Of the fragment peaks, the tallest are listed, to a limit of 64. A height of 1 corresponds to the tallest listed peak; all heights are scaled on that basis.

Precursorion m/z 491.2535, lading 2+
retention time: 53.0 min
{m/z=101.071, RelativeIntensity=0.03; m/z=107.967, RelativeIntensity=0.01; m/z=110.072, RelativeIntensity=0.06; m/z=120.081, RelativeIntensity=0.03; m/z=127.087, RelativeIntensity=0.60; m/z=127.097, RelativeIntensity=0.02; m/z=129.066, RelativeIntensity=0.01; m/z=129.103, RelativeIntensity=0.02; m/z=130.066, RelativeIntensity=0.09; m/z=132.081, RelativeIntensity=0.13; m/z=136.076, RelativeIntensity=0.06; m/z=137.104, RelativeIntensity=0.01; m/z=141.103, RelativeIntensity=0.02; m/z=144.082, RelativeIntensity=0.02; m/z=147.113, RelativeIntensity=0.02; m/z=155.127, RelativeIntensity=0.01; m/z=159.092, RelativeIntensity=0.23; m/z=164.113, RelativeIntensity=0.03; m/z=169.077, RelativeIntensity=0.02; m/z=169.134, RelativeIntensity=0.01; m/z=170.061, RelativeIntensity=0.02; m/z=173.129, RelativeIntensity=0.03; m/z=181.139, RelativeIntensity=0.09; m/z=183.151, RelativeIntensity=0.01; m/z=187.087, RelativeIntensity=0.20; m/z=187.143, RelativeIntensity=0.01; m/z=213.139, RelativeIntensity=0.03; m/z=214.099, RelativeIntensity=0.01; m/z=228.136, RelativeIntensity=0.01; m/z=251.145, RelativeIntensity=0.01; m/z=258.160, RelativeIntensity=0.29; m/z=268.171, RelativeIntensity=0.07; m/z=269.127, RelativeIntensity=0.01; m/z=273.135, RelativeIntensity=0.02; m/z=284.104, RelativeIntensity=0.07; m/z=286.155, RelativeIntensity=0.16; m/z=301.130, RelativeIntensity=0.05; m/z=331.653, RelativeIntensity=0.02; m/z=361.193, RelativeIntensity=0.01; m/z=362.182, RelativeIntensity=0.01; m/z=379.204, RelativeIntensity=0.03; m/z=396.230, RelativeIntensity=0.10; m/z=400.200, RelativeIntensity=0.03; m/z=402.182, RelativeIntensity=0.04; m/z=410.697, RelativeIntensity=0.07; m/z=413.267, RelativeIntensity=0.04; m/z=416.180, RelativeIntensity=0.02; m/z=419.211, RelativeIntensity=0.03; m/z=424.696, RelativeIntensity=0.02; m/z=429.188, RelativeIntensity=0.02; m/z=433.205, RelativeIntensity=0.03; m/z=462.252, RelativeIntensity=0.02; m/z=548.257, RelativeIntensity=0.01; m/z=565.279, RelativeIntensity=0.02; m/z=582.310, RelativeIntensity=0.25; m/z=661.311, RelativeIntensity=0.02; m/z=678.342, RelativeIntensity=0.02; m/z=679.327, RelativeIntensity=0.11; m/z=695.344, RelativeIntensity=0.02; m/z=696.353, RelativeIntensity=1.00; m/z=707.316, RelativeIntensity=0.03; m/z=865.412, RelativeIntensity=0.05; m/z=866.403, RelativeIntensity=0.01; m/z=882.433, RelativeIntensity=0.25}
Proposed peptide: VWNWQSR[Label:13C(6)] (confident, 99%)
Modifications: a heavy SILAC label on R7
Elemental formula: C39[13C]6H62N14O11
Error: +0.1 ppm
Cleavages seen: 6 of 6
Protein: Coatomer subunit alpha (COPA, P53621)
Species: Homo sapiens
Order taken from the database: none
Peaks accounted for: 696.353 -> y5 | 258.160 -> a2 | 882.433 -> y6 | 582.310 -> y4 | 159.092 -> immonium W | 286.155 -> b2 | 679.327 -> y5-17 | 396.230 -> y3 | 181.139 -> y1 | 268.171 -> y2 | 301.130 -> int(WN) | 865.412 -> y6-17 | 164.113 -> y1-17 | 379.204 -> y3-17 | 400.200 -> b3 | 433.205 -> y6-17(2+) | 101.071 -> immonium Q | 273.135 -> int(WN-28) | 429.188 -> int(NWQ) | 678.342 -> y5-18 | 565.279 -> y4-17 | 251.145 -> y2-17

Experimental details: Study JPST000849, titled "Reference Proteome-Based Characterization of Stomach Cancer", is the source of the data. Sample from Homo sapiens. Recorded for this sample: strain: SNU-1; material: cells; health: stomach cancer; fraction: fraction 7. Protease used: trypsin. Instrument: Q Exactive (fragmentation by HCD).